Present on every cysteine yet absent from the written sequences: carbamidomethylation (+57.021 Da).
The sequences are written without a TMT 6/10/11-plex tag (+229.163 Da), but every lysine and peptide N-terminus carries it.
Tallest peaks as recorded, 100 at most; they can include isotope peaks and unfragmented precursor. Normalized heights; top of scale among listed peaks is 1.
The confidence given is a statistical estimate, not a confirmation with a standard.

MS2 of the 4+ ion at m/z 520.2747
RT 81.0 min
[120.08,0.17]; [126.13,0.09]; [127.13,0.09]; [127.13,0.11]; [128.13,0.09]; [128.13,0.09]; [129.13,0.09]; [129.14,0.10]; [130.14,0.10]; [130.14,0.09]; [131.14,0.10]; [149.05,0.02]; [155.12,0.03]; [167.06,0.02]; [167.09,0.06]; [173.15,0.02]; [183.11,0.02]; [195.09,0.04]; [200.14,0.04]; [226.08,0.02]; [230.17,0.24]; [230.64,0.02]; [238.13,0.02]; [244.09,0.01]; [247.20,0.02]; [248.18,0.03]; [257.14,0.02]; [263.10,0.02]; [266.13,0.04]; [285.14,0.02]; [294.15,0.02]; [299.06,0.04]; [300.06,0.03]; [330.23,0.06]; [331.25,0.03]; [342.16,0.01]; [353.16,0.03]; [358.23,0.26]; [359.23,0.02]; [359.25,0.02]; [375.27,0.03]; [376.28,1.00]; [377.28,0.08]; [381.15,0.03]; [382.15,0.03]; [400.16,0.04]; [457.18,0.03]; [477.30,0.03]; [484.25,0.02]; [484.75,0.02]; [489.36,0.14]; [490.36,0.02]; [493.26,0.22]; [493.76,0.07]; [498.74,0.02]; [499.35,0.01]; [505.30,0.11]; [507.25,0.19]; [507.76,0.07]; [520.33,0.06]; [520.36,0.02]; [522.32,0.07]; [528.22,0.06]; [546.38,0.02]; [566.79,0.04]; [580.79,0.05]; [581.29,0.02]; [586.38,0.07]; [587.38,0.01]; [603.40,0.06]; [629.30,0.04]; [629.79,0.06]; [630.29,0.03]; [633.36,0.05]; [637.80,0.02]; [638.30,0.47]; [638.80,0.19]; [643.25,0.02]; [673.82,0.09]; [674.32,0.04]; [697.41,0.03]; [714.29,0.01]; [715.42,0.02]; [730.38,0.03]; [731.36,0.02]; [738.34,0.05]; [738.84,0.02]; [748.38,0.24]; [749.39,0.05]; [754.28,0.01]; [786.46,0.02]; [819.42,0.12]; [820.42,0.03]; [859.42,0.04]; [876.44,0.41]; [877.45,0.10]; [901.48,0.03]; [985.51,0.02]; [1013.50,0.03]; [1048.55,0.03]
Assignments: y1 at 376.28; b9++ at 638.30; b6 at 876.44; b1 at 358.23; b4 at 748.38; whole tag at 230.17; b9++ 13C at 638.80; b7++ at 507.25; imm(F) at 120.08; y2 at 489.36; b5 at 819.42; tag reporter at 127.13; b2 at 505.30; b6 13C at 877.45; tag reporter at 130.14; tag reporter at 131.14; tag reporter at 129.14; tag reporter at 128.13; tag reporter at 129.13; tag reporter at 127.13; tag reporter at 126.13; tag reporter at 130.14; b10++ at 673.82; tag reporter at 128.13; y1 13C at 377.28; y3-NH3 at 586.38; b7++ 13C at 507.76; b9-NH3++ at 629.79; y3 at 603.40; a1 at 330.23; int(GH-CO) at 167.09; b4 13C at 749.39; b11++ at 738.34; b3 at 633.36; b8++ at 580.79; int(HFD) at 400.16; b6-NH3 at 859.42; int(AGH) at 266.13; b9-H2O++ at 629.30; b10++ 13C at 674.32; int(GH) at 195.09; a2 at 477.30; int(GHFD) at 457.18; int(DAGH) at 381.15; b7 at 1013.50; y7-NH3 at 1048.55; b5 13C at 820.42; b9-NH3++ 13C at 630.29; y6-NH3 at 901.48; int(FD) at 263.10; b4-NH3 at 731.36; y1-NH3 at 359.25; a7 at 985.51; b11++ 13C at 738.84; int(HF) at 285.14; y4-NH3 at 715.42; y2 13C at 490.36; b1 13C at 359.23; y5-NH3 at 786.46; int(HF-CO) at 257.14; b8++ 13C at 581.29; b7-NH3++ at 498.74; int(GHF) at 342.16; y3-NH3 13C at 587.38; int(QD) at 244.09
Suggested sequence: QFQDAGHFDAENIK
Match confidence: almost certain
Next best: n/a
Elemental formula: C87[13C]8H142N22[15N]2O28
Precursor error: +3.0 ppm
Share of listed intensity explained: 84%
Order not fixed by the main ion series: none

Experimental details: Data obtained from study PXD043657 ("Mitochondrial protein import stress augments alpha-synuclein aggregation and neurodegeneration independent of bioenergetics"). Origin (species): Mus musculus. Recorded for this sample: material: spinal cord, Triton X-100 insoluble fraction; extract: 0.5% Triton X-100 insoluble fraction. The peptides come from proteins digested with trypsin. The instrument was Orbitrap Fusion Lumos.